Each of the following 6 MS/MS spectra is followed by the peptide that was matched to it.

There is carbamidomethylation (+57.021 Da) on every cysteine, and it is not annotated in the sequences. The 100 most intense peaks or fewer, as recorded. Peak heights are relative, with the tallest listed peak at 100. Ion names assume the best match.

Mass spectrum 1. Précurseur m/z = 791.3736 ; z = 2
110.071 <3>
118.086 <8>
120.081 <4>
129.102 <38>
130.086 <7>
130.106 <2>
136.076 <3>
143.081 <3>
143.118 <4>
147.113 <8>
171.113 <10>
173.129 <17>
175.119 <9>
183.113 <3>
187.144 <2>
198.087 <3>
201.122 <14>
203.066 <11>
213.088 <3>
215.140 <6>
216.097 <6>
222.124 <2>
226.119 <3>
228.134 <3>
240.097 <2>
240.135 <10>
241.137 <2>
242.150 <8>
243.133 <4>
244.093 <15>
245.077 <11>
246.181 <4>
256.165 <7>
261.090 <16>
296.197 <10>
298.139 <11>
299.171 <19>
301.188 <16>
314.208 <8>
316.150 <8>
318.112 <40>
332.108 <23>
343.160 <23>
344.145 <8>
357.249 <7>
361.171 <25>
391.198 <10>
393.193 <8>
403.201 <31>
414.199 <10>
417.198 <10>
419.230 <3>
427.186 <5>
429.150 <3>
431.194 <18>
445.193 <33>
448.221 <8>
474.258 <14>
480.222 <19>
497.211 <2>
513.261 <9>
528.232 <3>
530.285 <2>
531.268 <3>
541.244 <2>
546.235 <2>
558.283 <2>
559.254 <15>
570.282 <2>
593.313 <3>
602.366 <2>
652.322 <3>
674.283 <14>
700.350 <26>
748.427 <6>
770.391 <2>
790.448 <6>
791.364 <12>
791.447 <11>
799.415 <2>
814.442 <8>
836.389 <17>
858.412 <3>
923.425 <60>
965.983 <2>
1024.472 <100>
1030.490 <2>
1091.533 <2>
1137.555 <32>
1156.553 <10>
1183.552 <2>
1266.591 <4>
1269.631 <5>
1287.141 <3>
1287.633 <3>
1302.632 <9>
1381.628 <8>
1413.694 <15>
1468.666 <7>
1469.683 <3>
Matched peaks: 175.119 [y1] | 393.193 [y3] | 480.222 [y4] | 593.313 [y5] | 836.389 [y7] | 923.425 [y8] | 1024.472 [y9] | 1137.555 [y10] | 1266.591 [y11] | 1381.628 [y12] | 1468.666 [y13] | 201.122 [b2] | 316.150 [b3] | 445.193 [b4] | 558.283 [b5] | 183.113 [b2-H2O] | 298.139 [b3-H2O] | 427.186 [b4-H2O] | 173.129 [a2] | 417.198 [a4] | 530.285 [a5] | 332.108 [internal-SDE]
Ranked matches: {"ISDELTSENLSSMR": "very strong, 99%"}
Molecular formula: C63H108N18O27S
Monoisotopic mass: 1580.7352 Da
Measured neutral mass: 1580.733 Da

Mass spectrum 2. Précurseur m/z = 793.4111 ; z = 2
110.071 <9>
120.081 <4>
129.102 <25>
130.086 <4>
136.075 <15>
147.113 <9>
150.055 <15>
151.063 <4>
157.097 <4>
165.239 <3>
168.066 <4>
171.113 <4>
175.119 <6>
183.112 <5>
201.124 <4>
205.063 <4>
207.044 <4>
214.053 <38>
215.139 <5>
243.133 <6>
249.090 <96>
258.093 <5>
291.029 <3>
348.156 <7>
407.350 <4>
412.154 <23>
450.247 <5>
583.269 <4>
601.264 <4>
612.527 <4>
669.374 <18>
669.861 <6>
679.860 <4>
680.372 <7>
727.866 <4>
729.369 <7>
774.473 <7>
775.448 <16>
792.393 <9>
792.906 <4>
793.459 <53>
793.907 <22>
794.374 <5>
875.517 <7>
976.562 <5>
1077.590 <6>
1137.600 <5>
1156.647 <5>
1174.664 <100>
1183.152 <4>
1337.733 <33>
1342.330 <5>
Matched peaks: 147.113 [y1] | 774.473 [y8] | 875.517 [y9] | 976.562 [y10] | 1174.664 [y12] | 1337.733 [y13] | 669.374 [y13++] | 249.090 [b2] | 412.154 [b3] | 129.102 [y1-H2O] | 130.086 [y1-NH3] | 1156.647 [y12-H2O] | 348.156 [b3-CH4SO] | 171.113 [internal-LG] | 136.075 [Imm-Y]
Ranked matches: {"TM[+15.9949]YPTTTGTSVLGIK": "strong, 90%"}
Molecular formula: C69H116N16O24S
Monoisotopic mass: 1584.8069 Da
Protein match: Proteasome subunit beta (NEMVEDRAFT_v1g167347, A7S7D6)
Measured neutral mass: 1584.808 Da

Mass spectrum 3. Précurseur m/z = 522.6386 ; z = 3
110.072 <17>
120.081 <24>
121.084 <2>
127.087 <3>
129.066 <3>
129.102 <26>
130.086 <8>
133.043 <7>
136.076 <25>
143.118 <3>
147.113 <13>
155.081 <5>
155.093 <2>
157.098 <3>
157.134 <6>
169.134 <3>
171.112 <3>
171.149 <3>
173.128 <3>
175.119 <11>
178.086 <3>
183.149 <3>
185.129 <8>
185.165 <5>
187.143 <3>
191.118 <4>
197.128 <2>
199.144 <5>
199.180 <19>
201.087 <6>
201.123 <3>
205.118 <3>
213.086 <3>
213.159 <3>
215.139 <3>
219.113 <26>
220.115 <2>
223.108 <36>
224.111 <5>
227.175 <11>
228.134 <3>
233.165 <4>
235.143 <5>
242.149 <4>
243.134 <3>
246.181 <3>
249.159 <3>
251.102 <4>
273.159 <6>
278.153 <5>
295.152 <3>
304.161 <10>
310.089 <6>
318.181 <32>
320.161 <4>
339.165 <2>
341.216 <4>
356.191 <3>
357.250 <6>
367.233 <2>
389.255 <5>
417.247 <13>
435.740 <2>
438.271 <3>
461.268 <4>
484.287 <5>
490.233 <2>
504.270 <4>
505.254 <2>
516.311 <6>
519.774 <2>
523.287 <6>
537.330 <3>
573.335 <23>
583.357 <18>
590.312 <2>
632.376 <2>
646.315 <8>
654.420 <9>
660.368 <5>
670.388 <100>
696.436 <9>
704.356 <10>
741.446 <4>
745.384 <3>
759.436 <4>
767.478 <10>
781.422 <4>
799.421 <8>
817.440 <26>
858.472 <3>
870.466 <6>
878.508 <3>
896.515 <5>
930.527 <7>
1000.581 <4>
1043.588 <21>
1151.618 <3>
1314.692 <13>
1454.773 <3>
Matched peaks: 175.119 [y1] | 304.161 [y2] | 417.247 [y3] | 516.311 [y4] | 573.335 [y5] | 670.388 [y6] | 799.421 [y7] | 870.466 [y8] | 435.740 [y8++] | 484.287 [b4] | 583.357 [b5] | 696.436 [b6] | 767.478 [b7] | 896.515 [b8] | 781.422 [y7-H2O] | 878.508 [b8-H2O] | 341.216 [internal-QVL] | 356.191 [internal-VQQ] | 367.233 [internal-PGVL]
Ranked matches: {"KVQQVLAEPGVLER": "very strong, 99%"}
Molecular formula: C69H120N20O21
Monoisotopic mass: 1564.8937 Da
Protein match: Glutathione synthetase (NEMVEDRAFT_v1g130991, A7STC4)
Measured neutral mass: 1564.894 Da

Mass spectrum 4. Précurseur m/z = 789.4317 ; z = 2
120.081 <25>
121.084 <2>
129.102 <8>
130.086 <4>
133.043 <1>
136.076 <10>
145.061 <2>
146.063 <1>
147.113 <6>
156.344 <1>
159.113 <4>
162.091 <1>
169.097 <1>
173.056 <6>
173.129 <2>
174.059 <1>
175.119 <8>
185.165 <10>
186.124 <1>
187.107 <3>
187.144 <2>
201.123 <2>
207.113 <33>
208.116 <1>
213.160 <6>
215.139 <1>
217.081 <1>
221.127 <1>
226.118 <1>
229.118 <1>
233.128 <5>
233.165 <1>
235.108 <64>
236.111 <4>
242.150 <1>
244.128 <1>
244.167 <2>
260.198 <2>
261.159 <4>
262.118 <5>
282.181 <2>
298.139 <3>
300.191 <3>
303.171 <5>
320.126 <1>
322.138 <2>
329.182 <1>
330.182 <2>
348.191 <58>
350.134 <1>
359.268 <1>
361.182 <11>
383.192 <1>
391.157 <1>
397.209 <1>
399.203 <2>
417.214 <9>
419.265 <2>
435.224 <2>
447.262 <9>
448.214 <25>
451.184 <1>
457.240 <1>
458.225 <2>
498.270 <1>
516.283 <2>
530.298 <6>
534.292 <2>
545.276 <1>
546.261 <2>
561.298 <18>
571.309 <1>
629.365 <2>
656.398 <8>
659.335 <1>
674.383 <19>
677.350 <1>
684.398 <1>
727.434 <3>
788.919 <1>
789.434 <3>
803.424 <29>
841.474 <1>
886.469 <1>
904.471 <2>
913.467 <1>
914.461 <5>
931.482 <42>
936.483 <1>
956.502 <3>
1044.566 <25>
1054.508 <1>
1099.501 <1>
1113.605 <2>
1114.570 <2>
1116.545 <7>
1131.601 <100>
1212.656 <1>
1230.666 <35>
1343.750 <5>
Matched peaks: 175.119 [y1] | 361.182 [y3] | 448.214 [y4] | 561.298 [y5] | 674.383 [y6] | 803.424 [y7] | 931.482 [y8] | 1044.566 [y9] | 1131.601 [y10] | 1230.666 [y11] | 1343.750 [y12] | 235.108 [b2] | 348.191 [b3] | 447.262 [b4] | 534.292 [b5] | 904.471 [b8] | 913.467 [y8-H2O] | 914.461 [y8-NH3] | 457.240 [y8-H2O++] | 1114.570 [y10-NH3] | 1212.656 [y11-H2O] | 330.182 [b3-H2O] | 516.283 [b5-H2O] | 629.365 [b6-H2O] | 886.469 [b8-H2O] | 207.113 [a2] | 419.265 [a4] | 789.434 [precursor++] | 145.061 [internal-SG] | 159.113 [internal-VS-CO] | 169.097 [internal-VS-H2O] | 173.129 [internal-SL-CO] | 185.165 [internal-LV-CO] | 187.107 [internal-VS] | 201.123 [internal-SL] | 213.160 [internal-LV] | 233.165 [internal-FL-CO] | 242.150 [internal-LQ] | 261.159 [internal-FL] | 282.181 [internal-LVS-H2O] | 300.191 [internal-LVS] | 329.182 [internal-SLQ] | 458.225 [internal-SLQE] | 120.081 [Imm-F] | 121.084 [Imm-F 13C] | 208.116 [a2 13C] | 236.111 [b2 13C]
Ranked matches: {"SFLVSLQEIISGER": "very strong, 99%"}
Molecular formula: C70H116N18O23
Monoisotopic mass: 1576.8461 Da
Protein match: Zinc finger ZPR1-type domain-containing protein (NEMVEDRAFT_v1g186301, A7S6J5)
Measured neutral mass: 1576.849 Da

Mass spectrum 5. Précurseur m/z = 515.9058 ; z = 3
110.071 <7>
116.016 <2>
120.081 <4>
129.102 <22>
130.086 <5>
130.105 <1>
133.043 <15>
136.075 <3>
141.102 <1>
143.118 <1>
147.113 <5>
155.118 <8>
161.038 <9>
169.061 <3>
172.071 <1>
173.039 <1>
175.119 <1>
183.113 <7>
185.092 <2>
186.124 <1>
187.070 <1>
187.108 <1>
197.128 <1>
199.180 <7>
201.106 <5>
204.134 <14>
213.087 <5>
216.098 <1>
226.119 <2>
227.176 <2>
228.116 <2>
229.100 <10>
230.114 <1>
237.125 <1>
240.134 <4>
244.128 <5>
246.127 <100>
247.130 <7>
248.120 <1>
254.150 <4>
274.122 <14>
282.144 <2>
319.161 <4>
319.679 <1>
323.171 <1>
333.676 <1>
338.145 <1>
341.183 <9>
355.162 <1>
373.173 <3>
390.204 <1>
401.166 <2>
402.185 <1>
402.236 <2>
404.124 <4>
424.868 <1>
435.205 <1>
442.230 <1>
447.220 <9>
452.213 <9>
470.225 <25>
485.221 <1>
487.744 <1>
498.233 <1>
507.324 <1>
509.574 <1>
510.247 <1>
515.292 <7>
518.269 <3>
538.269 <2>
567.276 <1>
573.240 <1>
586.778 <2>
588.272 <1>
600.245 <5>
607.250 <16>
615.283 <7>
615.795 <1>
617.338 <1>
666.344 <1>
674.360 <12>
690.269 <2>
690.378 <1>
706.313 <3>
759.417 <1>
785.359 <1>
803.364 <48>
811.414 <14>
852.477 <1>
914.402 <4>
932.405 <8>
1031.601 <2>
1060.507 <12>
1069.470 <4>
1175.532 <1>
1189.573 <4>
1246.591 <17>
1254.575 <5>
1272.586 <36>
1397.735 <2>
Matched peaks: 147.113 [y1] | 204.134 [y2] | 319.161 [y3] | 447.220 [y5] | 607.250 [y6] | 706.313 [y7] | 803.364 [y8] | 402.185 [y8++] | 932.405 [y9] | 1060.507 [y10] | 1175.532 [y11] | 588.272 [y11++] | 1272.586 [y12] | 424.868 [y12+++] | 274.122 [b2] | 129.102 [y1-H2O] | 130.086 [y1-NH3] | 186.124 [y2-H2O] | 187.108 [y2-NH3] | 373.173 [y4-NH3] | 785.359 [y8-H2O] | 914.402 [y9-H2O] | 1254.575 [y12-H2O] | 133.043 [a1] | 246.127 [a2] | 185.092 [internal-PD-CO] | 187.070 [internal-AD] | 197.128 [internal-PV] | 213.087 [internal-PD] | 244.128 [internal-DK] | 341.183 [internal-PDK] | 404.124 [internal-CGAD] | 470.225 [internal-PDKE] | 567.276 [internal-PDKEP] | 600.245 [internal-PVCGAD] | 666.344 [internal-PDKEPV] | 130.105 [y1-H2O 13C] | 247.130 [a2 13C]
Ranked matches: {"CLPDKEPVCGADGK": "very strong, 99%"}
Molecular formula: C63H104N18O23S2
Monoisotopic mass: 1544.6963 Da
Protein match: Kazal-like domain-containing protein (NEMVEDRAFT_v1g652, A7S7C8)
Measured neutral mass: 1544.696 Da

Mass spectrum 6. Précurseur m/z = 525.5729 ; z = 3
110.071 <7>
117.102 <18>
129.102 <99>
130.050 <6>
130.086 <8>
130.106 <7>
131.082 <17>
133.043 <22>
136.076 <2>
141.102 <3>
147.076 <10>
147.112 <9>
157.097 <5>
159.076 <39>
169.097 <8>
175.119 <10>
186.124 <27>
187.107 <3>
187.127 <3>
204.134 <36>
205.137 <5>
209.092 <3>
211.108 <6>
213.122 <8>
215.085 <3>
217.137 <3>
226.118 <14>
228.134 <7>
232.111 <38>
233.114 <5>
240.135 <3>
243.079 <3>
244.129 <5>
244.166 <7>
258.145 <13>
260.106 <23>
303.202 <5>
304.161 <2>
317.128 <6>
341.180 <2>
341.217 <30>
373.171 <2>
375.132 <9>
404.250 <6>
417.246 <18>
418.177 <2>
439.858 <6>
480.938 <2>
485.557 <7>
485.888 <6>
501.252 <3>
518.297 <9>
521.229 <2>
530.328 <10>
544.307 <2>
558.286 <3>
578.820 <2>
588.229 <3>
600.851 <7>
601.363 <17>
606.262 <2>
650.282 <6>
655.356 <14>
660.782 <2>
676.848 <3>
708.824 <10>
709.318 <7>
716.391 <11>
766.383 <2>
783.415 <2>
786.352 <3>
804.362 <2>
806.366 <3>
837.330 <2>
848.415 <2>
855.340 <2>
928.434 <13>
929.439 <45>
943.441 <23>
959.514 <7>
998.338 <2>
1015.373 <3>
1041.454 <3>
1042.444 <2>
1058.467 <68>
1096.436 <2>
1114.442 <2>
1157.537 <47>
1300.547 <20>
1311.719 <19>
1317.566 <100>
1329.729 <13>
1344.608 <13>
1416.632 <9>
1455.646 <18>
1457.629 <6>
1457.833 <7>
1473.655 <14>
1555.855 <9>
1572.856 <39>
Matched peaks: 147.112 [y1] | 204.134 [y2] | 303.202 [y3] | 404.250 [y4] | 518.297 [y5] | 655.356 [y6] | 783.415 [y7] | 943.441 [y8] | 1058.467 [y9] | 1157.537 [y10] | 1317.566 [y11] | 439.858 [y11+++] | 1416.632 [y12] | 708.824 [y12++] | 1473.655 [y13] | 159.076 [b2] | 258.145 [b3] | 418.177 [b4] | 129.102 [y1-H2O] | 130.086 [y1-NH3] | 186.124 [y2-H2O] | 187.107 [y2-NH3] | 766.383 [y7-NH3] | 521.229 [y9-NH3++] | 1300.547 [y11-NH3] | 650.282 [y11-H2O++] | 1455.646 [y13-H2O] | 240.135 [b3-H2O] | 131.082 [a2] | 157.097 [internal-GV] | 232.111 [internal-VC-CO] | 260.106 [internal-VC] | 317.128 [internal-GVC] | 375.132 [internal-CVD] | 110.071 [Imm-H] | 133.043 [Imm-C(cam)] | 130.106 [y1-H2O 13C] | 187.127 [y2-H2O 13C] | 205.137 [y2 13C] | 233.114 [internal-VC-CO 13C]
Ranked matches: {"TGVCVDCQHNTVGK": "very strong, 99%"}
Molecular formula: C62H103N21O23S2
Monoisotopic mass: 1573.6977 Da
Protein match: Laminin subunit beta-1 (NEMVEDRAFT_v1g187372, A7S9X8)
Measured neutral mass: 1573.697 Da

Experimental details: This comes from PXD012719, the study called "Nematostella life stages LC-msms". The sample under study is from Nematostella vectensis. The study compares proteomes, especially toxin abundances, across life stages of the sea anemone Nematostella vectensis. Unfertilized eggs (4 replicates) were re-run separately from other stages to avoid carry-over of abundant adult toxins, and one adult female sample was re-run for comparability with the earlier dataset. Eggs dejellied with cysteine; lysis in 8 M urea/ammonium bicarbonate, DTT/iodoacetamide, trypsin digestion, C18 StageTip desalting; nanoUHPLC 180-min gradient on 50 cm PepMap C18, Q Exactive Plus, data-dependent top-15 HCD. Digestion: trypsin. Processing: isotope clusters collapsed and converted to charge 1; other peaks left as measured.